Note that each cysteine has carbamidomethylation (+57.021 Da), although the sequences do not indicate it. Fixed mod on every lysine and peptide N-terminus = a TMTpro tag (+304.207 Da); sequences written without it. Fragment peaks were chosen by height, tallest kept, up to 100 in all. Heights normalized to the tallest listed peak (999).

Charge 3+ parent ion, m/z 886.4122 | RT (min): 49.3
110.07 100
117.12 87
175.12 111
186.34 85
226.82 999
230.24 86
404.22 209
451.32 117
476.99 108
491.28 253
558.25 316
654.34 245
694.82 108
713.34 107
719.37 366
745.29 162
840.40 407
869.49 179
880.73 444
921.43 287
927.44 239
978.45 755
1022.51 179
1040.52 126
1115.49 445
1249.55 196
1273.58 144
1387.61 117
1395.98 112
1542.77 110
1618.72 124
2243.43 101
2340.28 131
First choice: ADYADSLTENGTHGSDSVESAAR 99%
Backbone bonds with an ion: 13 of 22; Precursor neutral mass: 2656.215 Da
Ions assigned:
110.07  imm. H
175.12  y1
404.22  y4
491.28  b2
558.25  y11^2+
654.34  b3
719.37  y7
840.40  b5
880.73  parent-NH3^3+
921.43  y9
927.44  b6
978.45  y10
1022.51  b7-H2O
1040.52  b7
1115.49  y11
1273.58  y13
1387.61  y14

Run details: Enzyme used for proteolysis: trypsin. Recorded on Orbitrap Fusion Lumos.